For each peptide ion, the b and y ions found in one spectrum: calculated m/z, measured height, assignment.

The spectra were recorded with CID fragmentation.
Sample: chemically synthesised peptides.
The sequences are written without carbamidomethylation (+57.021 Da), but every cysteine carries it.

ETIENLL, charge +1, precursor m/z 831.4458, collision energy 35
344.182 11 b3
473.224 45 b4
488.271 56 y4
587.267 135 b5
601.356 56 y5
700.351 999 b6

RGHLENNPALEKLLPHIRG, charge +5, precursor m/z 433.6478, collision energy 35
232.140 20 y2
241.645 20 y4 2+
290.172 60 y5 2+
297.161 50 b5 2+
306.823 30 b8 3+
345.224 70 y3
346.714 30 y6 2+
351.189 130 b3
354.183 40 b6 2+
354.885 30 y9 3+
392.580 70 y10 3+
403.256 60 y7 2+
411.204 999 b7 2+
416.259 40 y11 3+
448.610 80 y12 3+
459.731 80 b8 2+
464.273 20 b4
467.303 120 y8 2+
482.283 60 y4
486.624 30 y13 3+
491.604 20 b13 3+
495.249 130 b9 2+
524.639 110 y14 3+
529.298 20 b14 3+
531.825 110 y9 2+
551.791 50 b10 2+
561.649 90 b15 3+
567.653 30 y15 3+
579.336 200 y5
588.367 240 y10 2+
593.315 20 b5
605.348 10 y16 3+
607.336 10 b16 3+
616.313 20 b11 2+
623.885 30 y11 2+
672.411 90 y12 2+
692.420 50 y6
805.504 30 y7
821.401 10 b7

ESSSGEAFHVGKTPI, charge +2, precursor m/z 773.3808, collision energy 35
229.155 360 y2
330.202 320 y3
376.227 10 y7 2+
458.297 150 y4
515.319 440 y5
516.225 100 b10 2+
577.210 70 b6
578.311 20 y11 2+
608.783 20 b12 2+
614.387 250 y6
621.828 70 y12 2+
648.247 90 b7
659.307 999 b13 2+
665.344 460 y13 2+
707.833 539 b14 2+
708.859 370 y14 2+
751.446 849 y7
795.316 90 b8
898.515 250 y8
932.374 370 b9
969.552 240 y9
1031.443 849 b10
1088.464 140 b11
1098.594 30 y10
1155.616 70 y11
1216.559 609 b12
1242.648 30 y12
1317.607 879 b13
1329.680 20 y13

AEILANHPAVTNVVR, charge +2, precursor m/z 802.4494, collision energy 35
314.171 40 b3
427.255 20 b4
428.256 20 y8 2+
487.299 40 y4
496.785 20 y9 2+
498.292 20 b5
553.807 30 y10 2+
588.346 90 y5
589.325 80 y11 2+
612.335 20 b6
645.867 90 y12 2+
687.415 50 y6
702.410 240 y13 2+
749.394 280 b7
758.452 50 y7
766.931 10 y14 2+
855.505 999 y8
917.484 20 b9
992.564 270 y9
1016.552 60 b10
1106.607 200 y10
1117.600 10 b11
1177.644 120 y11
1290.728 20 y12
1330.711 20 b13
1429.780 30 b14

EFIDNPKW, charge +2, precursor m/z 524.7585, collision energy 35
205.097 739 y1
277.118 90 b2
333.192 60 y2
386.703 320 y6 2+
390.202 30 b3
422.714 60 b7 2+
430.245 999 y3
460.237 20 y7 2+
505.229 30 b4
544.288 310 y4
619.272 40 b5
659.315 629 y5
716.325 40 b6
772.399 210 y6
844.420 410 b7

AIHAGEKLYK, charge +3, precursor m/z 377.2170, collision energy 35
185.128 40 b2
310.176 20 y2
322.187 20 b3
354.195 70 b7 2+
369.213 10 y6 2+
404.732 90 y7 2+
410.737 10 b8 2+
423.260 30 y3
473.261 999 y8 2+
492.269 20 b9 2+
529.803 30 y9 2+
579.289 20 b6
737.419 20 y6

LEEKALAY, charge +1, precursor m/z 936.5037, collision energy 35
372.177 30 b3
500.271 70 b4
565.334 40 y5
571.309 170 b5
684.393 440 b6
694.377 110 y6
755.430 999 b7

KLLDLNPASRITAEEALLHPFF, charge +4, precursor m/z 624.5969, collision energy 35
235.652 10 b4 2+
313.155 20 y2
330.679 10 y5 2+
349.216 20 b6 2+
387.221 30 y6 2+
397.742 20 b7 2+
410.207 160 y3
422.739 40 y7 2+
433.261 20 b8 2+
470.297 20 b4
476.777 20 b9 2+
487.261 20 y8 2+
508.291 30 b14 3+
544.291 10 y14 3+
547.266 130 y4
551.782 110 y9 2+
554.827 10 b10 2+
567.970 20 y15 3+
574.984 320 b16 3+
583.381 30 b5
587.301 30 y10 2+
600.321 100 y16 3+
611.369 40 b11 2+
612.679 250 b17 3+
650.374 70 b18 3+
660.350 330 y5
661.893 170 b12 2+
694.366 10 y12 2+
696.060 649 b19 3+
697.424 130 b6
714.372 10 y19 3+
728.411 40 b20 3+
752.067 30 y20 3+
761.933 120 b14 2+
772.417 20 y13 2+
773.434 150 y6
777.434 999 b21 3+
789.762 70 y21 3+
794.477 390 b7
815.933 130 y14 2+
826.454 260 b15 2+
844.472 60 y7
851.452 20 y15 2+
861.973 579 b16 2+
899.978 60 y16 2+
918.515 140 b17 2+
973.514 10 y8
975.057 30 b18 2+

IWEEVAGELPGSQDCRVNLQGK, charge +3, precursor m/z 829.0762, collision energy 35
300.171 50 b2
429.213 30 b3
445.277 30 y4
487.764 40 y8 2+
545.277 20 y9 2+
558.256 40 b4
559.320 20 y5
609.306 20 y10 2+
652.822 20 y11 2+
657.324 120 b5
658.388 50 y6
681.333 30 y12 2+
728.361 170 b6
729.860 669 y13 2+
785.383 70 b7
786.402 340 y14 2+
850.923 150 y15 2+
879.434 999 y16 2+
914.952 929 y17 2+
964.486 250 y18 2+
974.520 10 y8
1027.510 130 b9
1029.008 190 y19 2+
1077.518 10 b19 2+
1093.529 639 y20 2+
1124.562 10 b10
1141.547 20 b20 2+
1186.569 30 y21 2+

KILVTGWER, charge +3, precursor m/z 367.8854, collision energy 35
175.119 102 y1
227.673 61 b4 2+
242.186 41 b2
245.624 449 y3 2+
274.135 979 y4 2+
278.197 387 b5 2+
304.162 510 y2
306.708 122 b6 2+
324.659 999 y5 2+
355.270 224 b3
374.193 61 y6 2+
399.747 469 b7 2+
430.735 102 y7 2+
454.339 918 b4
464.269 122 b8 2+
487.277 82 y8 2+
490.241 591 y3
547.262 979 y4
555.386 387 b5
612.408 184 b6
648.310 102 y5

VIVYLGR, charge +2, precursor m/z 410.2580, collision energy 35
213.160 340 b2
232.140 30 y2
304.182 30 y5 2+
312.228 90 b3
345.224 40 y3
475.292 20 b4
508.288 200 y4
588.376 30 b5
607.356 999 y5
720.440 10 y6